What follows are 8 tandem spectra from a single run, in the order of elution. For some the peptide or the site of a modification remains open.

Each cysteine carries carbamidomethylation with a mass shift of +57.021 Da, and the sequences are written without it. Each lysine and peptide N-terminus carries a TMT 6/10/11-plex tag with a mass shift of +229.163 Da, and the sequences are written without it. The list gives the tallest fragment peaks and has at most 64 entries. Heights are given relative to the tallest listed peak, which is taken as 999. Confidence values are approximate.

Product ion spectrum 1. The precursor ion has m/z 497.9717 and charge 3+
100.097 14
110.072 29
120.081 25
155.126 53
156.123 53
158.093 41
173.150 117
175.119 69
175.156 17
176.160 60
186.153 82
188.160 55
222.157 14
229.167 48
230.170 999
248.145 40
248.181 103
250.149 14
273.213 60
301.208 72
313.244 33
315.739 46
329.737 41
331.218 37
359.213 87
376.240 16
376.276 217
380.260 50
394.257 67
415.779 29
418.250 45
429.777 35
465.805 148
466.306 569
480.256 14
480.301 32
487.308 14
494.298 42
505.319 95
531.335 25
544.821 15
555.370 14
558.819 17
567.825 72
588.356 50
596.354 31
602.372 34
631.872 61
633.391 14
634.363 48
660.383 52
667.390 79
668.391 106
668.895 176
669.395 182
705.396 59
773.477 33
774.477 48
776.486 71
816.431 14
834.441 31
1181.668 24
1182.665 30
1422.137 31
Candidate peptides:
1) AKEAEEK | 98%
Matched peaks: 376.276 = y1, 505.319 = y2, 634.363 = y3, 705.396 = y4, 834.441 = y5, 596.354 = y6^2, 301.208 = b1, 329.737 = b2^2, 394.257 = b3^2, 429.777 = b4^2, 494.298 = b5^2, 558.819 = b6^2, 487.308 = y2-18, 816.431 = y5-18, 273.213 = a1, 230.170 = whole tag

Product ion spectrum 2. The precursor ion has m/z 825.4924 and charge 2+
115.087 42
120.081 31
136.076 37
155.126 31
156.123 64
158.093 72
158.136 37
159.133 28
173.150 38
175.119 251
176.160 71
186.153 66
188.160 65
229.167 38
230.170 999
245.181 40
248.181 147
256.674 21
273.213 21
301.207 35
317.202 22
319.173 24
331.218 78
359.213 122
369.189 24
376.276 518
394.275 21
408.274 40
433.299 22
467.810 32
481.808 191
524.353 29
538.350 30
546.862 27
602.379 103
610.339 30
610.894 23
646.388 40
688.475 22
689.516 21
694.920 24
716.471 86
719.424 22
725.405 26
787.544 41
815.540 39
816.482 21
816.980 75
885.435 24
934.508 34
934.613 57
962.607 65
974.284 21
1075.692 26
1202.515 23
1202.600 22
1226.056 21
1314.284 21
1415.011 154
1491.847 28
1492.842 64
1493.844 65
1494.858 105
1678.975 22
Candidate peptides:
1) EKVFIQQGSR | 95%
Matched peaks: 175.119 = y1, 319.173 = y3, 934.508 = y8, 646.388 = y9^2, 359.213 = b1, 716.471 = b2, 815.540 = b3, 962.607 = b4, 1075.692 = b5, 538.350 = b5^2, 602.379 = b6^2, 694.920 = b8^2, 158.093 = y1-17, 331.218 = a1, 688.475 = a2, 787.544 = a3, 934.613 = a4, 816.482 = parent-18^2, 816.980 = parent-17^2, 120.081 = imm(F), 230.170 = whole tag

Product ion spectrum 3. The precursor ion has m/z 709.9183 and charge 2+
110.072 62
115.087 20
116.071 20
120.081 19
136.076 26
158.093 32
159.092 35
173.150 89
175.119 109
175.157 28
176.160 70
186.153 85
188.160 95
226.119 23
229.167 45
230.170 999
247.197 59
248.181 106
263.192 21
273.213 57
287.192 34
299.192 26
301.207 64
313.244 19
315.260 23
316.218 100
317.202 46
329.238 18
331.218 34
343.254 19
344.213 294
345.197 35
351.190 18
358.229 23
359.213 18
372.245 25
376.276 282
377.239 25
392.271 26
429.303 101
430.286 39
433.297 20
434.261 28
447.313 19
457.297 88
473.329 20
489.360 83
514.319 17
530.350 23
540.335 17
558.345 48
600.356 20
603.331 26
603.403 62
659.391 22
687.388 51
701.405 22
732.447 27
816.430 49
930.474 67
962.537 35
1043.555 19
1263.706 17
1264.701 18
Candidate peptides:
1) SAEALDNLK | 70%
Matched peaks: 376.276 = y1, 489.360 = y2, 603.403 = y3, 317.202 = b1, 701.405 = b5, 816.430 = b6, 930.474 = b7, 1043.555 = b8, 230.170 = whole tag

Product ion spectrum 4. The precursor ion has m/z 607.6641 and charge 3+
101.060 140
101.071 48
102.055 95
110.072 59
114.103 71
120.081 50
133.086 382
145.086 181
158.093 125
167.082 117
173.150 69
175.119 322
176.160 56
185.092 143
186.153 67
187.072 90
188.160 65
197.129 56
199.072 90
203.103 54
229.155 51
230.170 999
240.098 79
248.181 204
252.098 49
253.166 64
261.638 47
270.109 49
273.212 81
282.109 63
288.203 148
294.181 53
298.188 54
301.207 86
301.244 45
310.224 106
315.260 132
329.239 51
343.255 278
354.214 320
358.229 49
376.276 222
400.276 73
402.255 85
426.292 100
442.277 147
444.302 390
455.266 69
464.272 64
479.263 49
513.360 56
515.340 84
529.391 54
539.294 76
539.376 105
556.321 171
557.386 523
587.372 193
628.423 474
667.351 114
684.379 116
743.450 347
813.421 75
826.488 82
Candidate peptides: unknown

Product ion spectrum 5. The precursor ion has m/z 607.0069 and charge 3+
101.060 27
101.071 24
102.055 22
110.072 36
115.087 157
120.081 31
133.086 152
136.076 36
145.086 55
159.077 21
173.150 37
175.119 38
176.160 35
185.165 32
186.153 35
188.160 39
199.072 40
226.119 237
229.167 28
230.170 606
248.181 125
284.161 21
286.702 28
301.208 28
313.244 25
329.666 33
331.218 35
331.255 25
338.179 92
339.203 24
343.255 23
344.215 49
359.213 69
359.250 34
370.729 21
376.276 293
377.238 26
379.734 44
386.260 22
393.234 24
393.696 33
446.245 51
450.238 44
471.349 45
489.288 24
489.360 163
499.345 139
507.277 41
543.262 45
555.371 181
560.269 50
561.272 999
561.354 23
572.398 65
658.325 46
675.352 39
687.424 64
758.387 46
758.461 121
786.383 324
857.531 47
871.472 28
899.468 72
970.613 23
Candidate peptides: unknown

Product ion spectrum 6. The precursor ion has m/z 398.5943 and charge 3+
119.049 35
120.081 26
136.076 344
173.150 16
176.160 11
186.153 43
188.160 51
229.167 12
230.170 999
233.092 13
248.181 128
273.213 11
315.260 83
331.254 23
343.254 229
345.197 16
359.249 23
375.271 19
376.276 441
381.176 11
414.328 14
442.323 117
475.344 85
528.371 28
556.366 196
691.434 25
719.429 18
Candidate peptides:
1) ALAAYVK | 60%
Matched peaks: 376.276 = y1, 475.344 = y2, 556.366 = b4, 719.429 = b5, 359.249 = y1-17, 691.434 = y4-18, 273.213 = a1, 528.371 = a4, 136.076 = imm(Y), 230.170 = whole tag

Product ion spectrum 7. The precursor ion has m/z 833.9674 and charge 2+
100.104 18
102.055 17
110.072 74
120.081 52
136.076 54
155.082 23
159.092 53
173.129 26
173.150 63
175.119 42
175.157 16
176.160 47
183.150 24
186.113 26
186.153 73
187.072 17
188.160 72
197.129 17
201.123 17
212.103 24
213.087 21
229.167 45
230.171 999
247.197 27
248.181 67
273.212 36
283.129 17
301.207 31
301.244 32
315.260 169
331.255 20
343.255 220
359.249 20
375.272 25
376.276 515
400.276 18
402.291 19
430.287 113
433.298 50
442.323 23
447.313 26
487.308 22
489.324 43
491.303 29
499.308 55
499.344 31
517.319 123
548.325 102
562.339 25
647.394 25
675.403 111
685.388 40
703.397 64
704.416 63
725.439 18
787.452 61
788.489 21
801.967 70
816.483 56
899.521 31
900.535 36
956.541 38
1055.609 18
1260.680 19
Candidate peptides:
1) ISSWLM[Oxidation]GVGDK | 99%
Matched peaks: 376.276 = y1, 491.303 = y2, 548.325 = y3, 647.394 = y4, 704.416 = y5, 343.255 = b1, 430.287 = b2, 517.319 = b3, 703.397 = b4, 816.483 = b5, 359.249 = y1-17, 787.452 = y6-64, 900.535 = y7-64, 1260.680 = y10-64, 499.308 = b3-18, 685.388 = b4-18, 899.521 = b6-64, 956.541 = b7-64, 1055.609 = b8-64, 315.260 = a1, 402.291 = a2, 489.324 = a3, 675.403 = a4, 788.489 = a5, 801.967 = parent-64^2, 159.092 = imm(W), 230.171 = whole tag

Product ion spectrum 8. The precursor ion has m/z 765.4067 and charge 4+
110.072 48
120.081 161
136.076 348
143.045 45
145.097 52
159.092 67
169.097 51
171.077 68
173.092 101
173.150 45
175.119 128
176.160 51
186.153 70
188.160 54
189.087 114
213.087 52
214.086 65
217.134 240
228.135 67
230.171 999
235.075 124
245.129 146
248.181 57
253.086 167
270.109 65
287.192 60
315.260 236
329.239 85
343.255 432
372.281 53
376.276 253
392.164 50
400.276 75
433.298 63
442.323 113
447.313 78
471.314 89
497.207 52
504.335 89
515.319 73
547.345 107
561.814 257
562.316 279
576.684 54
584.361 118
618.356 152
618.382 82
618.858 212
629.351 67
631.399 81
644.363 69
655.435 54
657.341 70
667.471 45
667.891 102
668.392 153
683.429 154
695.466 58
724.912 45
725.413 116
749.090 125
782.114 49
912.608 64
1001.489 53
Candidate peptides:
1) IPGSVPWGPHLKPYAGEVM[Oxidation]APFM[Oxidation]S | 80%
Matched peaks: 253.086 = y2, 497.207 = y4, 343.255 = b1, 584.361 = b4, 683.429 = b5, 629.351 = b10^2, 576.684 = b12^3, 749.090 = b17^3, 782.114 = b18^3, 189.087 = y2-64, 235.075 = y2-18, 315.260 = a1, 655.435 = a5, 392.164 = int(PFM[Oxidation]), 618.382 = int(KPY), 110.072 = imm(H), 120.081 = imm(F), 136.076 = imm(Y), 159.092 = imm(W), 230.171 = whole tag

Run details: The sample originates from Emiliania huxleyi. The sample was digested using trypsin. Spectra were recorded on Q Exactive HF using HCD fragmentation.